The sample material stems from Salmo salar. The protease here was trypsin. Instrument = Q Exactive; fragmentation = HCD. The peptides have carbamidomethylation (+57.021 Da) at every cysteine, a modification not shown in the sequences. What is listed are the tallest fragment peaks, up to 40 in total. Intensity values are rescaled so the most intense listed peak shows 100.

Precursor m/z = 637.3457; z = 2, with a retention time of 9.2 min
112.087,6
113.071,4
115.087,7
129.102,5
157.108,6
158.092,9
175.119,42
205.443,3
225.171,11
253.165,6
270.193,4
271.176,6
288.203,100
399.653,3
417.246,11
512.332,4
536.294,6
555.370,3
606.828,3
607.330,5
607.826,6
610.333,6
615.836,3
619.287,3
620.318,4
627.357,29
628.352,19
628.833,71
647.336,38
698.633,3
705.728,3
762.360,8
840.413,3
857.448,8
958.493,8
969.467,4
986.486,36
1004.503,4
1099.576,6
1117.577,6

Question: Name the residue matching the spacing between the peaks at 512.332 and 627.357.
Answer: The spacing comes out at 115.025. That corresponds to aspartate (D), residue mass 115.027.

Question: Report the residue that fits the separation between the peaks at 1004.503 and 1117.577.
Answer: The step is 113.074; leucine or isoleucine (L/I) has residue mass 113.084 and matches it.

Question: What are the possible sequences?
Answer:
1. RLNKDTEEIR (confidence 0.99)

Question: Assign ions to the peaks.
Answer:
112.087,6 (imm. R-NH3)
113.071,4 (?)
115.087,7 (?)
129.102,5 (?)
157.108,6 (y1-H2O)
158.092,9 (y1-NH3)
175.119,42 (y1)
205.443,3 (?)
225.171,11 (?)
253.165,6 (b2-NH3)
270.193,4 (b2)
271.176,6 (y2-NH3)
288.203,100 (y2)
399.653,3 (?)
417.246,11 (y3)
512.332,4 (b4)
536.294,6 (?)
555.370,3 (?)
606.828,3 (?)
607.330,5 (?)
607.826,6 (?)
610.333,6 (b5-NH3)
615.836,3 (?)
619.287,3 (?)
620.318,4 (?)
627.357,29 (b5)
628.352,19 (?)
628.833,71 (prec-NH3²⁺)
647.336,38 (y5)
698.633,3 (?)
705.728,3 (?)
762.360,8 (y6)
840.413,3 (b7-NH3)
857.448,8 (b7)
958.493,8 (a8)
969.467,4 (b8-NH3)
986.486,36 (b8)
1004.503,4 (y8)
1099.576,6 (b9)
1117.577,6 (y9)

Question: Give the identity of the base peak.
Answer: mz=288.203; ion=y2; description=the last 2 residues (IR), charge 1+

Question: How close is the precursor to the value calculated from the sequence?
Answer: Theory gives m/z 637.3466; the error is then -1.4 ppm.

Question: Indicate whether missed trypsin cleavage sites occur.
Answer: The chain stayed uncut after R1 and K4, which makes 2.

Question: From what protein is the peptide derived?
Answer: Apolipoprotein Eb (LOC106605689, A0A1S3RXT3), residues 193 to 202 (other genes whose proteins hold it: 1).